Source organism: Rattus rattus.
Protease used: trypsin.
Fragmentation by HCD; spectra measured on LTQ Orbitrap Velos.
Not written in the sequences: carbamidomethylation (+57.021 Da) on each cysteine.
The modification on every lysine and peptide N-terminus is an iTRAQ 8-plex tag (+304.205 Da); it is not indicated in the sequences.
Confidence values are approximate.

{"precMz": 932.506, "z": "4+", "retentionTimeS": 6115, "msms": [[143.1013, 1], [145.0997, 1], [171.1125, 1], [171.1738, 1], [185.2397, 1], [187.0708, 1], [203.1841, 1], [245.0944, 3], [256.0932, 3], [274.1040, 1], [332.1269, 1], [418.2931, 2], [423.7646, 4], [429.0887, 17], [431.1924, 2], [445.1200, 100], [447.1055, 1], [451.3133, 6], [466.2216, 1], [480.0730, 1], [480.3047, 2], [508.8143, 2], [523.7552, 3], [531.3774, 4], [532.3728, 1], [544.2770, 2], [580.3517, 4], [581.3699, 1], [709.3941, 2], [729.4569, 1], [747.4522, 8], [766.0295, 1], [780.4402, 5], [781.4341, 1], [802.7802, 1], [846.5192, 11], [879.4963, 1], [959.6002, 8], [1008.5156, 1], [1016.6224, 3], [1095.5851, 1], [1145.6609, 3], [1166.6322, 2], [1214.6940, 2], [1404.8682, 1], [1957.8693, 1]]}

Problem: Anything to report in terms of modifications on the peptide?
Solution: Yes, the peptide carries oxidation on M14 and oxidation on M18.

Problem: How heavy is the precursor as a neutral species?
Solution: The value is 3725.995 Da, the product of (m/z − 1.00728) and 4.

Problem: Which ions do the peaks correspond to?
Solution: 451.3133 -> y_1 +K, 580.3517 -> y_2 +E, 709.3941 -> y_3 +E, 780.4402 -> y_4 +A, 879.4963 -> y_5 +V, 1095.5851 -> y_7 +SE, 1166.6322 -> y_8 +A, 418.2931 -> b_1 +L, 531.3774 -> b_2 +I, 747.4522 -> b_4 +SE, 846.5192 -> b_5 +V, 959.6002 -> b_6 +I, 1016.6224 -> b_7 +G, 1145.6609 -> b_8 +E, 729.4569 -> b_4-H2O, 1214.6940 -> b_9-H2O, 256.0932 -> GES-H2O internal, 274.1040 -> GES internal, 332.1269 -> PM[+15.9949]S internal, 431.1924 -> PM[+15.9949]SV internal, 544.2770 -> PM[+15.9949]SVL internal, 532.3728 -> b_2 13C, 781.4341 -> y_4 13C

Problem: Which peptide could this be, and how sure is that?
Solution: LISEVIGESLGIPM[+15.9949]SVLM[+15.9949]GANIASEVAEEK
Certainty: 0.99

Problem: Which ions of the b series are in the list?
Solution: b1, b2, b4, b5, b6, b7 and b8.

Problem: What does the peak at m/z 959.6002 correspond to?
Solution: At m/z 959.6002 the ion is b_6, which denotes the first 6 residues (LISEVI), charge 1+.